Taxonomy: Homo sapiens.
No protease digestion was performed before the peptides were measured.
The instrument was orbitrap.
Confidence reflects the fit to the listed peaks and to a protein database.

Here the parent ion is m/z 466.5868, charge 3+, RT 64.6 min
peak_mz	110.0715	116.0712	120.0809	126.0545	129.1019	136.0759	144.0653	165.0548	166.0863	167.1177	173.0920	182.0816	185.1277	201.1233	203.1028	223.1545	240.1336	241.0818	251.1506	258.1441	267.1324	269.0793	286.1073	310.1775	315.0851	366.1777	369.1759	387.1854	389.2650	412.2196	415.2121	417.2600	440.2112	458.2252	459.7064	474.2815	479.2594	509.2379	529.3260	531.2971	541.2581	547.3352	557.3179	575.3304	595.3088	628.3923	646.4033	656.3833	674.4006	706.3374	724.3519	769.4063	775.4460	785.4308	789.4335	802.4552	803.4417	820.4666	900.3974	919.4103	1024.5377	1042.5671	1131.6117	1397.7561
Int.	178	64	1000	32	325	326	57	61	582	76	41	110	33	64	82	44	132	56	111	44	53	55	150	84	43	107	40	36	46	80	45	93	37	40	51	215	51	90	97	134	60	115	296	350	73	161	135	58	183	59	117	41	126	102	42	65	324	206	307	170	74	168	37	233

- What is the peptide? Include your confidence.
    RFLGTVEKEATF [confident, 99%]

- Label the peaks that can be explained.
  y1 = 166.0863, y2 = 267.1324, y5 = 595.3088, y6 = 724.3519, y7^2 = 412.2196, b3 = 417.2600, b4 = 474.2815, b5 = 575.3304, b6 = 674.4006, b7 = 803.4417, b10 = 1131.6117, y6-H2O = 706.3374, b5-H2O = 557.3179, b6-H2O = 656.3833, b7-H2O = 785.4308, b9-H2O = 1042.5671, a3 = 389.2650, a5 = 547.3352, a6 = 646.4033, a7 = 775.4460, int AT = 173.0920, int TV = 201.1233, int EK-H2O = 240.1336, int EK = 258.1441, int EKE-H2O = 369.1759, int EKE = 387.1854, int EKEA = 458.2252, F immonium = 120.0809

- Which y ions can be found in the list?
  y1, y2, y5, y6 and y7.

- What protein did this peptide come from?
  Cold shock domain-containing protein E1 (CSDE1, O75534), residues 427 to 438.